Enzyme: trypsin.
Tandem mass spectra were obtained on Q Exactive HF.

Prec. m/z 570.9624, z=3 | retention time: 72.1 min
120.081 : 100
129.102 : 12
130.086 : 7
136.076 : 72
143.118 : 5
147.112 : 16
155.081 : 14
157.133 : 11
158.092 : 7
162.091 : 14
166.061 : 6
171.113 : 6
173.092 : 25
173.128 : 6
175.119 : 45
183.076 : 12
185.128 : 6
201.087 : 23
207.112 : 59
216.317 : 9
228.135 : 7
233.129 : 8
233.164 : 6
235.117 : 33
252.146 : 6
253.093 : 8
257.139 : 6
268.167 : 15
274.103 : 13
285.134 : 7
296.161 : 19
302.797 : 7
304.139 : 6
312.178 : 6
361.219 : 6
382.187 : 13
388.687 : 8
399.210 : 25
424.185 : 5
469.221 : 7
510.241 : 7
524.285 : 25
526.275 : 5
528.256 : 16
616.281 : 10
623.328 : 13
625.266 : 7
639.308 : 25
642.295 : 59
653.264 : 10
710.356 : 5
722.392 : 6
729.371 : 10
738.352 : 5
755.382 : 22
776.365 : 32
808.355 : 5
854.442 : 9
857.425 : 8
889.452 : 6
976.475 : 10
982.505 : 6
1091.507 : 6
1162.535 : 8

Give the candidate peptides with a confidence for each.
FSPHFLQVINESHR
How sure: very high, 99%

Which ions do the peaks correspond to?
immonium F 120.08 | y1-NH3 158.09 | y1 175.12 | a2 207.11 | int QV 228.14 | b4++ 235.12 | int HF-CO 257.14 | int HF 285.13 | y2 312.18 | y3-NH3 382.19 | y3 399.21 | b4 469.22 | y4-H2O 510.24 | int HFLQ 526.28 | y4 528.26 | b5 616.28 | int PHFLQ 623.33 | y5-NH3 625.27 | y5 642.30 | b6 729.37 | y6-NH3 738.35 | y6 755.38 | y7 854.44 | b7 857.43 | y8 982.51
Probable second peptide in the scan: EAIAYADSIHDYVSR (3+, m/z 570.61): b2 201.09 | y3 361.22 | y4 524.29 | y5 639.31 | y6 776.37 | y7 889.45 | y9 1091.51